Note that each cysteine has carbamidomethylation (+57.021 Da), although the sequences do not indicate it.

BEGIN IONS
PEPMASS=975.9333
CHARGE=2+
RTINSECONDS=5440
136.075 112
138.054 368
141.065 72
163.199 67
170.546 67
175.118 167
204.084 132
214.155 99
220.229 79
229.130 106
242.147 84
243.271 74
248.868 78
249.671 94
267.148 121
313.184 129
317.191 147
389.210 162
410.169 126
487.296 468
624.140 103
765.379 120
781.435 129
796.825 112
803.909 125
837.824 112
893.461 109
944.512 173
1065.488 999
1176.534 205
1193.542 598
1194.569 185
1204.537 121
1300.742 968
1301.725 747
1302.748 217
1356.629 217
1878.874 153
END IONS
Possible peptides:
1. FFDANYQGNEYDAVAAR (confidence 99%)
Molecular formula: C87H119N23O29; Monoisotopic mass: 1949.8544 Da; Error: -1.2 ppm; Explained intensity: 39%; Bonds covered: 7 of 16; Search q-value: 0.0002; Protein match: Microtubule-associated protein RP/EB family member 1 (MEDL_23786, A0A8S3RY54); Residues: 317-333; Residues the ladder does not order: F1-D3, A4-Y6, G8-E10, Y11-D12, A13-V14
Identified fragments:
136.075 → imm. Y
175.118 → y1+
229.130 → y2-NH3+
242.147 → AVA internal
267.148 → a2+
313.184 → AVAA internal
317.191 → y3+
410.169 → b3+
487.296 → y5+
765.379 → y7+
1065.488 → y10+
1193.542 → y11+

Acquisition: Source organism: Mytilus edulis. Conditions of this sample: material: digestive gland mitochondria; extract: phosphoprotein enrichment; treatment: hypoxia-reoxygenation (10 min anoxia, 15 min reoxygenation). Proteolytic enzyme: trypsin. For these measurements the instrument was Q Exactive.